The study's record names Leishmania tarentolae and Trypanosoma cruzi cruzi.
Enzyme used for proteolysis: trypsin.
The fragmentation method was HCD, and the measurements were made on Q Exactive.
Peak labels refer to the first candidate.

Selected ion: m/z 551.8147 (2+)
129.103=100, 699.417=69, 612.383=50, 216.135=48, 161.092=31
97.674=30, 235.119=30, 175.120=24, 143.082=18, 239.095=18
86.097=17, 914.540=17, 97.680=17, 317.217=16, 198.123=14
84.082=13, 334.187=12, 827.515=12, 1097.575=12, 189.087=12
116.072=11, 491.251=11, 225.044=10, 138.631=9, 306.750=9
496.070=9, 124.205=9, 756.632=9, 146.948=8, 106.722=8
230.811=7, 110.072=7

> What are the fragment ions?
y1 +R 175.120 | y5 612.383 | y6 +S 699.417 | y7 +K 827.515 | y8 +S 914.540 | b2 +ST 189.087 | b5 +SKS 491.251 | a2 161.092 | imm. K-NH3 84.082 | imm. L/I 86.097

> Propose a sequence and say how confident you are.
STSKSPNILR [very strong, 99%]

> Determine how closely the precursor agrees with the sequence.
The m/z calculates to 551.8144, so the error is +0.6 ppm.

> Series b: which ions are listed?
b2 and b5.

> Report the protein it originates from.
3-methylcrotonoyl-coA carboxylase beta subunit, putative (LtaPh_1106200, A0A640KGP9, Leishmania tarentolae), residues 145 to 154.

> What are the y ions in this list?
y1, y5, y6, y7 and y8.